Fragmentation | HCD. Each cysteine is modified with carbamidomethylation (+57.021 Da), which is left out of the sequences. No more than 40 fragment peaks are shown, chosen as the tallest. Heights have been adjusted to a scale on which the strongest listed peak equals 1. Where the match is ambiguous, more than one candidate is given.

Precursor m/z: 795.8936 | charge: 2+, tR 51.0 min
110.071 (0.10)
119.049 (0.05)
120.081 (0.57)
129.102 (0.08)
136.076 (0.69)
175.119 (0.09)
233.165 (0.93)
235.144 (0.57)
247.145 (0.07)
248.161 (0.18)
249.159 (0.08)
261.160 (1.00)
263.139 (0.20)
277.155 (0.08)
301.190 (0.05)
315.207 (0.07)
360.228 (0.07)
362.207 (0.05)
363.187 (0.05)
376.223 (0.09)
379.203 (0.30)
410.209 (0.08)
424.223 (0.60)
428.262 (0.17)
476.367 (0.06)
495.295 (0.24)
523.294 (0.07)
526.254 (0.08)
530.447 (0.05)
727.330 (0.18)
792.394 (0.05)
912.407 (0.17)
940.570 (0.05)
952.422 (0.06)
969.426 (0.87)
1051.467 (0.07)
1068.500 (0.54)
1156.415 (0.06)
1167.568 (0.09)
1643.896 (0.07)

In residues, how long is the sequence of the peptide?
The peptide is 14 residues long.

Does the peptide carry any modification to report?
The answer is no.

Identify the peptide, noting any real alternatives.
- FLYVVGGQSNYDTK [very high, 99%]

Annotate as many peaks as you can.
Imm-F (120.081), y1-18 (129.102), Imm-Y (136.076), a2 (233.165), YV-28 internal (235.144), y2 (248.161), LY-28 internal (249.159), b2 (261.160), YV internal (263.139), LY internal (277.155), YVV internal (362.207), y3 (363.187), LYV internal (376.223), b3 (424.223), a4 (495.295), b4 (523.294), y4 (526.254), y6 (727.330), y8 (912.407), y9 (969.426), y10-17 (1051.467), y10 (1068.500), y11 (1167.568)